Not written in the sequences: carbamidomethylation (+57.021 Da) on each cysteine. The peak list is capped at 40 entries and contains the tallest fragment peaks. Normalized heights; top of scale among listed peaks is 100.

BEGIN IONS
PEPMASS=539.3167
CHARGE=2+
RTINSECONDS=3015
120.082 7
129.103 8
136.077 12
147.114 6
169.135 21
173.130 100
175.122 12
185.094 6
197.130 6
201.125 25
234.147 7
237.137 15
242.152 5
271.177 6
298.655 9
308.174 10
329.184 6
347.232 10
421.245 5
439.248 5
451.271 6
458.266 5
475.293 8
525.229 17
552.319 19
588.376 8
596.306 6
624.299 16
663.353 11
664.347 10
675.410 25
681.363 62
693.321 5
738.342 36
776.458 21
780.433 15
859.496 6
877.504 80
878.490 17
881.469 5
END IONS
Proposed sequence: SITTSLQLSK (confidence 99%)
Mods: none
Chemical formula: C46H84N12O17
Monoisotopic mass: 1076.6077 Da
Precursor error: +10.3 ppm
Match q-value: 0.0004
Residues whose order the peaks leave open: S1-I2
Peak annotations: 129.103 is y1-H2O, 147.114 is y1, 173.130 is a2, 201.125 is b2, 234.147 is y2, 242.152 is internal LQ, 329.184 is internal SLQ, 347.232 is y3, 458.266 is y4-NH3, 475.293 is y4, 588.376 is y5, 675.410 is y6, 776.458 is y7, 859.496 is y8-H2O, 877.504 is y8

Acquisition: Protein cleavage by trypsin. For these measurements the instrument was Orbitrap Fusion Lumos and fragmentation was done by HCD.